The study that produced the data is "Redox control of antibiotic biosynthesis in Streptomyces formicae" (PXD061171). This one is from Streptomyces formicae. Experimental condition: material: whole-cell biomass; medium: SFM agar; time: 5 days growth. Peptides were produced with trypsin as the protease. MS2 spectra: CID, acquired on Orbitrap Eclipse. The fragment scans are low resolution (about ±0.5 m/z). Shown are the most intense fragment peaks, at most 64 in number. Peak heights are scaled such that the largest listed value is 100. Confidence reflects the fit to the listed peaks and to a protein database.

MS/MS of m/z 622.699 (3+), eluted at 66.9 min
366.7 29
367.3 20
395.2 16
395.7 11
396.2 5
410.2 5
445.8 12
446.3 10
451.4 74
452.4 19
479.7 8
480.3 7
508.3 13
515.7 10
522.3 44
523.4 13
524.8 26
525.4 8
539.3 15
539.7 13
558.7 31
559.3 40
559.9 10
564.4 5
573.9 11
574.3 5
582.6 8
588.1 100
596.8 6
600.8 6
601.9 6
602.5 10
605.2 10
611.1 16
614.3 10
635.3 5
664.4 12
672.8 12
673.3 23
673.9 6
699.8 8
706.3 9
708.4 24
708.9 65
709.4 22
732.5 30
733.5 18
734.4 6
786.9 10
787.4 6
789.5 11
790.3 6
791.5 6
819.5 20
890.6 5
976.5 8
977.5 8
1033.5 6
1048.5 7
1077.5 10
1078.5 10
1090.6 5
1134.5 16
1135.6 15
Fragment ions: y1 +K(tmtpro) (451.4), y2 +A (522.3), y3 +I (635.3), y4 +P (732.5), y4²⁺ (366.7), y5 +G (789.5), y5²⁺ (395.2), y6 +T (890.6), y6²⁺ (445.8), y8 +SL (1090.6), y9²⁺ +G (574.3), b7 (976.5), b8 +T (1077.5), b8²⁺ (539.3), b9 +G (1134.5), b11²⁺ +PI (673.3), b12²⁺ +A (708.9), b7-H2O²⁺ (479.7), b9-H2O²⁺ (558.7), y1 iso1 (452.4), y2 iso1 (523.4), y4 iso1 (733.5), y5 iso1 (790.3)
Likeliest peptide: (tmtpro)-VAEDGSLTGPIAK(tmtpro)
Conf.: very strong
PTMs: a TMTpro tag on the N-terminus and a TMTpro tag on K13
Elemental formula: C70[13C]14H142N16[15N]4O26
Theoretical neutral mass: 1865.0755 Da
Cleavages seen: 8 of 12
From protein: Aspartate--tRNA ligase (aspS, A0A291QBJ1)
Residues: 355-367
Taxon: Streptomyces formicae
Observed mass: 1865.075 Da
Order not fixed by the main ion series: V1-D4, S6-L7